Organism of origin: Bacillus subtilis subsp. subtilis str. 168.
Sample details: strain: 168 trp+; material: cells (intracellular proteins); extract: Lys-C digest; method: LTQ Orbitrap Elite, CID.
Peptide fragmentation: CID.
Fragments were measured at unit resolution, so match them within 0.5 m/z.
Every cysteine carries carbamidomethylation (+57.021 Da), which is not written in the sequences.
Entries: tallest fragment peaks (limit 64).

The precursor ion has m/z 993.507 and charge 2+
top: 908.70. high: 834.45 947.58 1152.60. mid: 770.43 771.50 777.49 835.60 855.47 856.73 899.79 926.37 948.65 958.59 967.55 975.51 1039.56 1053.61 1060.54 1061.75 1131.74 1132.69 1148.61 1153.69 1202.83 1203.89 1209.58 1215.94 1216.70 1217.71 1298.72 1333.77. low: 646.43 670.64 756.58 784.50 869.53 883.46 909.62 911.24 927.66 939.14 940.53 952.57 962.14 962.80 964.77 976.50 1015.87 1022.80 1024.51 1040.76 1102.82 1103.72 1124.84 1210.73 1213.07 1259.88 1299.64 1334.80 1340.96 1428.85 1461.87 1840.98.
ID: AVPAGEGAMAAILGMDAEALK
P(correct): 0.99
Calculated mass: 1984.9962 Da
Backbone bonds with an ion: 10 of 20
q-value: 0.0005
Observed mass: 1984.999 Da
Peptide ends: one end was not made by the enzyme
Labelled peaks: y6 at 646.43, a9 at 756.58, y7 at 777.49, b9 at 784.50, y8 at 834.45, y8 13C at 835.60, b10 at 855.47, y19^2+ at 908.70, b11 at 926.37, y9 at 947.58, y9 13C at 948.65, b12 at 1039.56, y10 at 1060.54, y11 at 1131.74, y11 13C at 1132.69, b13 at 1152.60, b13 13C at 1153.69, y12 at 1202.83, y12 13C at 1203.89, b14 at 1209.58, b14 13C at 1210.73, y13 at 1333.77, y13 13C at 1334.80, y15 at 1461.87